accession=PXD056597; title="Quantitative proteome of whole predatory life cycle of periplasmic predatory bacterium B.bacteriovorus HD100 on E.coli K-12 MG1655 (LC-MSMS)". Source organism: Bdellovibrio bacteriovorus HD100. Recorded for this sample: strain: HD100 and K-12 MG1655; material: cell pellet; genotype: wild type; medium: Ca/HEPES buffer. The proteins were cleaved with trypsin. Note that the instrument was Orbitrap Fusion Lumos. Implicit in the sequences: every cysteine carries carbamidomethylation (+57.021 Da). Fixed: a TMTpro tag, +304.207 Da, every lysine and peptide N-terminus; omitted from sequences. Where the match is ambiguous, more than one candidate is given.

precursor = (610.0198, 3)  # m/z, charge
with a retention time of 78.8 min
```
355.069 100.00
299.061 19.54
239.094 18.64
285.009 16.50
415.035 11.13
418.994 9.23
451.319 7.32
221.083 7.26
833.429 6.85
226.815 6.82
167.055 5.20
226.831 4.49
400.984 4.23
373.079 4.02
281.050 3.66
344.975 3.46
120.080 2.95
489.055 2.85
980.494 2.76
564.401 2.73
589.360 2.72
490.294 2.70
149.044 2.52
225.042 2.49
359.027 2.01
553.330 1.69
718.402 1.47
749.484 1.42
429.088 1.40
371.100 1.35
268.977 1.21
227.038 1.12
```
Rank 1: GQVEDFVNAIK
Probability: 0.90
PTMs: only the fixed ones | Molecular formula: C70[13C]14H136N16[15N]4O24 | Monoisotopic mass: 1827.0387 Da | Precursor error: -0.6 ppm | Taxon: Bdellovibrio bacteriovorus | Neutral mass: 1827.038 Da
Peak assignments: 120.080: imm F, 451.319: y1, 490.294: b2, 564.401: y2, 589.360: b3, 718.402: b4, 749.484: y4, 833.429: b5, 980.494: b6